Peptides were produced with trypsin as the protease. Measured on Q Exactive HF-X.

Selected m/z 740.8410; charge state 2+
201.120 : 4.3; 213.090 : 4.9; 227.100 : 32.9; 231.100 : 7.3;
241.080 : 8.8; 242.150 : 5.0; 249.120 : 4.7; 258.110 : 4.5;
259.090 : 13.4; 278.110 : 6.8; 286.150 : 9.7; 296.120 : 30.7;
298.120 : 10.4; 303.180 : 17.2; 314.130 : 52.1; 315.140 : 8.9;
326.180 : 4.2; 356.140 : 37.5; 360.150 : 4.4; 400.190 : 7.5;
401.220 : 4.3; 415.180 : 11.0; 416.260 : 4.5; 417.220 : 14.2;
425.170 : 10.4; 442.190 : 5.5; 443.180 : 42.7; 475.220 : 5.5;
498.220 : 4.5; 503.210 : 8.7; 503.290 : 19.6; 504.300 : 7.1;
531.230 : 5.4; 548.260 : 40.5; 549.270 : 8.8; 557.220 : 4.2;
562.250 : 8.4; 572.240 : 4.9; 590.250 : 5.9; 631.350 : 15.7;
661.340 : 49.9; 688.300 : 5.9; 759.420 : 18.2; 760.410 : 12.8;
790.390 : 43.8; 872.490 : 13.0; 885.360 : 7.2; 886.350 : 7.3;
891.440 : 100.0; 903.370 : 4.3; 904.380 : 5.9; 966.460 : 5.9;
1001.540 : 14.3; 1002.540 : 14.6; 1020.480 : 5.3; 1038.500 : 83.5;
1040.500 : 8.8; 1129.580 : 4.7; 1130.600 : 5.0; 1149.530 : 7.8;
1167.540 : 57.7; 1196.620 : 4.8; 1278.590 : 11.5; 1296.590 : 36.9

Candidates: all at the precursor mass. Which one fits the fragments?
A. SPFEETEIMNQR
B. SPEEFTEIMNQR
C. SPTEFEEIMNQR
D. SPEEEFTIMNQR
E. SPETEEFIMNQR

SPEEFTEIMNQR (B). The counts of b and y ions that match are 10 for A, 12 for B, 8 for C, 9 for D and 8 for E.

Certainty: high
Ions assigned: 241.080 = internal EE-H2O | 259.090 = internal EE | 286.150 = y2-NH3 | 296.120 = b3-H2O | 303.180 = y2 | 314.130 = b3 | 400.190 = y3-NH3 | 415.180 = a4 | 417.220 = y3 | 425.170 = b4-H2O | 443.180 = b4 | 475.220 = internal TEIM | 503.210 = internal PEEF | 531.230 = y4-NH3 | 548.260 = y4 | 562.250 = a5 | 572.240 = b5-H2O | 590.250 = b5 | 661.340 = y5 | 790.390 = y6 | 891.440 = y7 | 1020.480 = y8-H2O | 1038.500 = y8 | 1149.530 = y9-H2O | 1167.540 = y9 | 1278.590 = y10-H2O | 1296.590 = y10